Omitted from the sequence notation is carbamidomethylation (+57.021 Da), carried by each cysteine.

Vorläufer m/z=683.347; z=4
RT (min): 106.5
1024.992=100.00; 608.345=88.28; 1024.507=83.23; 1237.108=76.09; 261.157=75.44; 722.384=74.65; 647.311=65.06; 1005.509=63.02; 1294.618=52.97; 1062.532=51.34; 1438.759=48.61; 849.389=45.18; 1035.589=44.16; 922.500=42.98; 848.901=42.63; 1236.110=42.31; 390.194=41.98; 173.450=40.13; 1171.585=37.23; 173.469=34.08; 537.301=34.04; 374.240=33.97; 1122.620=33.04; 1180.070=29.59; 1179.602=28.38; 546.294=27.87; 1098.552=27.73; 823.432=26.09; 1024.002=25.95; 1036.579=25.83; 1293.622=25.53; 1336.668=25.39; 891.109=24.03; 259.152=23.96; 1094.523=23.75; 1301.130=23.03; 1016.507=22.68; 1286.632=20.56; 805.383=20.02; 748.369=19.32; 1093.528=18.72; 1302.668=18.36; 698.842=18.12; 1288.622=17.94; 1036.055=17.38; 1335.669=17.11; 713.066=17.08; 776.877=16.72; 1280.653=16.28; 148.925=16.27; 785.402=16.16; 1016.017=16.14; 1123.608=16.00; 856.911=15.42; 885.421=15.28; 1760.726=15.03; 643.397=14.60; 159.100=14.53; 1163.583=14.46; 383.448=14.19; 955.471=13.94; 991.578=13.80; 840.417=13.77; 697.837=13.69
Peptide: KDLYANTVLSGGTTMYPGIADRMQK
Confidence: 55%
Could also be: KDLYANTVLSGGTTMYPGLADRMQK 45%
I/L variants: identical fragment masses.
Observed mass: 2729.359 Da
Marked peaks (first sequence): z2 at 259.152, c2 at 261.157, c3 at 374.240, z3 at 390.194, c4 at 537.301, z4 at 546.294, c5 at 608.345, z11²⁺ at 647.311, z12²⁺ at 697.837, c6 at 722.384, z13²⁺ at 748.369, z14²⁺ at 776.877, c15²⁺ at 785.402, z15²⁺ at 805.383, c7 at 823.432, z16²⁺ at 848.901, c8 at 922.500, z19²⁺ at 1005.509, c9 at 1035.589, z20²⁺ at 1062.532, c21²⁺ at 1093.528, c10 at 1122.620, z10+H at 1163.583, c22²⁺ at 1171.585, z23²⁺ at 1236.110, c23²⁺ at 1237.108, z11 at 1293.622, c24²⁺ at 1301.130, c14 at 1438.759

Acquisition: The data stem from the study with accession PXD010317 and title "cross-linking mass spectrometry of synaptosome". Sample organism: Mus musculus. Recorded for this sample: run type: fraction series; strain: C57BL/6; material: cerebellum; extract: synaptosome fraction; treatment: DSSO cross-linking; fraction: SCX fraction 18. Proteins were cut into peptides with trypsin. Fragmentation was carried out by ETD, with LTQ Orbitrap Elite as the instrument.